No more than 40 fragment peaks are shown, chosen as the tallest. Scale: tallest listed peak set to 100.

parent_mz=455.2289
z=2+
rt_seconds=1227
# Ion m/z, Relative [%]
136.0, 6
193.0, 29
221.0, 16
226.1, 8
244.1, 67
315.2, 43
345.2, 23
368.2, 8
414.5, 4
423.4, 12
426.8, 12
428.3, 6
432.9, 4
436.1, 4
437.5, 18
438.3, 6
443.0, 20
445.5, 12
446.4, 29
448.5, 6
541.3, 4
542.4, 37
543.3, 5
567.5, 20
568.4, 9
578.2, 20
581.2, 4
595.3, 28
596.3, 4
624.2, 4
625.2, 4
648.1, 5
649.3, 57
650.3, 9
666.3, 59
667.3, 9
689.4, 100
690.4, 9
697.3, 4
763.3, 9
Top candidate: GYM[Oxidation]NLAPK - very strong
Error: +0.7 ppm
Share of listed intensity explained: 81%
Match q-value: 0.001
Precursor neutral mass: 908.443 Da
Order not fixed by the main ion series: none
Ion assignments: y2 at 244.1, y3 at 315.2, y4 at 428.3, y5 at 542.4, y6 at 689.4, y6++ at 345.2, y7++ at 426.8, b2 at 221.0, b3 at 368.2, b5 at 595.3, b6 at 666.3, b7 at 763.3, y2-H2O at 226.1, b5-NH3 at 578.2, b6-NH3 at 649.3, a2 at 193.0, precursor-H2O++ at 446.4, Imm-Y at 136.0, y5 isotope at 543.3, b5 isotope at 596.3, b6-NH3 isotope at 650.3, b6 isotope at 667.3, y6 isotope at 690.4

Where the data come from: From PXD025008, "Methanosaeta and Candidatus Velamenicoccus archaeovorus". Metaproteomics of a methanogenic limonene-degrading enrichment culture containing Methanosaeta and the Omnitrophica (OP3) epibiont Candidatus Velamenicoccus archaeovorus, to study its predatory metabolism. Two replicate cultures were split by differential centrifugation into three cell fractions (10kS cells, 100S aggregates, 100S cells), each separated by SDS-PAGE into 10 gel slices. Experimental condition: run type: fraction series; organism: Methanosaeta and Candidatus Velamenicoccus archaeovorus (enrichment culture); material: cells; medium: methanogenic medium with limonene as carbon source; fraction: gel slice 10. Cleavage enzyme: trypsin. Setup: LTQ Orbitrap Velos, CID. MS2 resolution: low (0.5 m/z tolerance).